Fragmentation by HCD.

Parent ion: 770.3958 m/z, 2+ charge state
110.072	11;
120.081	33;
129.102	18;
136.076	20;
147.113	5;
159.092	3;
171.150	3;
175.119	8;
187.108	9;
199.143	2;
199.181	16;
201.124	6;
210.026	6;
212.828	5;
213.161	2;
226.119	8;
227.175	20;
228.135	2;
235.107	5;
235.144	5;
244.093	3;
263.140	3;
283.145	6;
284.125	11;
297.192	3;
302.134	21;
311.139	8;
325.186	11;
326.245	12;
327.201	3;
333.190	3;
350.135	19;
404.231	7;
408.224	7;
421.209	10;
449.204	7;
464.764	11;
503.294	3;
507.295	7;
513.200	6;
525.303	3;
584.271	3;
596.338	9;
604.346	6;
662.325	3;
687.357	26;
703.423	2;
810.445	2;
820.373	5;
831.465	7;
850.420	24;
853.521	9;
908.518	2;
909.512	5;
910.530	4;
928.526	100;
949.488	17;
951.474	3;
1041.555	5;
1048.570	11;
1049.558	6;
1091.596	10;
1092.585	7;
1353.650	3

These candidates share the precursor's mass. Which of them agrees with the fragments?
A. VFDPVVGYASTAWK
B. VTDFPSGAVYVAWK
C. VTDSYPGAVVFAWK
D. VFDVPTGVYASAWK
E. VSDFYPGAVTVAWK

The answer is E.

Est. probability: 99%
Annotated peaks:
- 928.526: y9
- 120.081: immonium F
- 302.134: b3
- 136.076: immonium Y
- 350.135: int(SDF)
- 129.102: y1-H2O
- 284.125: b3-H2O
- 325.186: int(PGAV)
- 464.764: y9^2
- 421.209: a4
- 1091.596: y10
- 187.108: b2
- 226.119: int(PGA)
- 311.139: int(FY)
- 449.204: b4
- 831.465: y8
- 404.231: y3
- 513.200: int(SDFY)
- 604.346: y5
- 201.124: int(VT)
- 283.145: int(FY-CO)
- 147.113: y1
- 910.530: y9-H2O
- 525.303: int(PGAVTV)
- 159.092: immonium W
- 503.294: y4
- 333.190: y2
- 703.423: y6
- 228.135: int(GAV)